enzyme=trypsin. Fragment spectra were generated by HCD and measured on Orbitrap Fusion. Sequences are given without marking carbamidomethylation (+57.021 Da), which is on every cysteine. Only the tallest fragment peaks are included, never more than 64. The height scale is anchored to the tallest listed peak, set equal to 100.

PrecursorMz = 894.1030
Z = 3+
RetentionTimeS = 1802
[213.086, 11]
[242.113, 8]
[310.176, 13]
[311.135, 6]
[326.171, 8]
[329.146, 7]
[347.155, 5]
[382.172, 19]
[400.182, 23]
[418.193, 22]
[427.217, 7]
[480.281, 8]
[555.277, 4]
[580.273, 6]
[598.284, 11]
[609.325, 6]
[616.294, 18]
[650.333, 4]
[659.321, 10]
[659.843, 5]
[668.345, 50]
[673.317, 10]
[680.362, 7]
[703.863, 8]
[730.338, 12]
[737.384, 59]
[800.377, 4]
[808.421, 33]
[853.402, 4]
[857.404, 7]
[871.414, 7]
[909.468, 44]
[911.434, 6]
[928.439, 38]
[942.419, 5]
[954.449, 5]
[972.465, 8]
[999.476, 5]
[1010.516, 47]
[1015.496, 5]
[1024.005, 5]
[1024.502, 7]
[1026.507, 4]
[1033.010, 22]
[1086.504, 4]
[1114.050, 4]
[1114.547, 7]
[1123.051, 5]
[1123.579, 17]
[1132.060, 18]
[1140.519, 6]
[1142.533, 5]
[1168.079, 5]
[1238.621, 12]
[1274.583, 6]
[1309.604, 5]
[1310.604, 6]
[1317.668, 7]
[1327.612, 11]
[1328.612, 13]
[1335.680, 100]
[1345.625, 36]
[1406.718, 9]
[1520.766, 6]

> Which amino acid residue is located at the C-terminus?
Lysine, K.

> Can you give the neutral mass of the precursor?
Mass (neutral) 2679.287 Da, computed as (m/z − 1.00728) × 3.

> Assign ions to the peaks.
y(2)+ = 310.176 | y(4)+ = 480.281 | y(5)+ = 609.325 | y(6)+ = 680.362 | y(7)+ = 737.384 | y(8)+ = 808.421 | y(9)+ = 909.468 | y(10)+ = 1010.516 | y(12)+ = 1238.621 | y(13)+ = 1335.680 | y(13)++ = 668.345 | y(14)+ = 1406.718 | y(14)++ = 703.863 | y(15)+ = 1520.766 | y(21)++ = 1033.010 | y(23)++ = 1132.060 | b(4)+ = 347.155 | b(5)+ = 418.193 | b(7)+ = 616.294 | b(9)+ = 800.377 | b(10)+ = 871.414 | b(11)+ = 972.465 | b(14)+ = 1274.583 | b(15)+ = 1345.625 | y(13)-H2O+ = 1317.668 | y(21)-H2O++ = 1024.005 | y(21)-NH3++ = 1024.502 | y(23)-H2O++ = 1123.051 | b(3)-H2O+ = 242.113 | b(4)-H2O+ = 329.146 | b(5)-H2O+ = 400.182 | b(7)-H2O+ = 598.284 | b(10)-H2O+ = 853.402 | b(11)-H2O+ = 954.449 | b(13)-H2O+ = 1142.533 | b(15)-H2O+ = 1327.612 | int PD = 213.086 | int PDL = 326.171 | int PDLT = 427.217 | int PTPSAT = 555.277 | b(15)-H2O+ isotope = 1328.612

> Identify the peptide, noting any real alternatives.
TSASAPTPSATSTNAPDLTTAGAQ(deam)AVYK
Assignment confidence: high, 99%

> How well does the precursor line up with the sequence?
We calculate m/z 894.1031, so the error is -0.1 ppm.